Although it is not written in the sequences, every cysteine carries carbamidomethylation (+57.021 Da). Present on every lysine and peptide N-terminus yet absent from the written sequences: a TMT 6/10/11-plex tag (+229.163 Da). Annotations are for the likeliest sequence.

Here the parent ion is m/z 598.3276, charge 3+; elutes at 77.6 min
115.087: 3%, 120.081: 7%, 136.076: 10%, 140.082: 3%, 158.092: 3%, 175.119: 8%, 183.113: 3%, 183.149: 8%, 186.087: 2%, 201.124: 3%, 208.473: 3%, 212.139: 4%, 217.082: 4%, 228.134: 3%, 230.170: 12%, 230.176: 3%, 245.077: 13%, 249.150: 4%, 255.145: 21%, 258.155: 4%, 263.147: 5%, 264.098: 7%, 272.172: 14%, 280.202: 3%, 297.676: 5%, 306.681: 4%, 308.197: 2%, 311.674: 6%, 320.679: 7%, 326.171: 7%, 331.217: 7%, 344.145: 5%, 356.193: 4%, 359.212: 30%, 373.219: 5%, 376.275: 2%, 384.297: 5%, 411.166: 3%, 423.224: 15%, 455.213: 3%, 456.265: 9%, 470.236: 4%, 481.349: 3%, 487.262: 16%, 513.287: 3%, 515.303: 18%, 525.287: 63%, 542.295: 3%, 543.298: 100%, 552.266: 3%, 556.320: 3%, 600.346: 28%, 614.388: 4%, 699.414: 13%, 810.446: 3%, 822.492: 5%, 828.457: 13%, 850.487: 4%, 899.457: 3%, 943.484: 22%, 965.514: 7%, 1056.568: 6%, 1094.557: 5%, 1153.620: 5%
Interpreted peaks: 175.119 is y1; 272.172 is y2; 373.219 is y3; 487.262 is y4; 600.346 is y5; 699.414 is y6; 828.457 is y7; 943.484 is y8; 1056.568 is y9; 1153.620 is y10; 359.212 is b1; 456.265 is b2; 543.298 is b3; 850.487 is b6; 965.514 is b7; 1094.557 is b8; 158.092 is y1-NH3; 255.145 is y2-NH3; 356.193 is y3-NH3; 470.236 is y4-NH3; 810.446 is y7-H2O; 525.287 is b3-H2O; 331.217 is a1; 515.303 is a3; 822.492 is a6; 217.082 is int(DE-CO); 228.134 is int(IN); 245.077 is int(DE); 308.197 is int(PPI); 326.171 is int(PID); 344.145 is int(DEV); 423.224 is int(PPID); 455.213 is int(PIDE); 552.266 is int(PPIDE); 230.170 is whole tag
Assignment: EPSPPIDEVINTPR (confident, 99%)
Chemical formula: C76[13C]4H130N19[15N]O26 | Precursor mass error: +2.2 ppm | Bond coverage: 13 of 13 | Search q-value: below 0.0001 | Measured neutral mass: 1791.961 Da | Order not shown by the fragments: none

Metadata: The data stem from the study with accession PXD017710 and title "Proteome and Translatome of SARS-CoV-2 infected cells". Source organism: Homo sapiens. The sample: run type: fraction series; material: cells; fraction: 2. The digest was prepared with trypsin. Fragmentation was carried out by HCD, with Q Exactive HF as the instrument.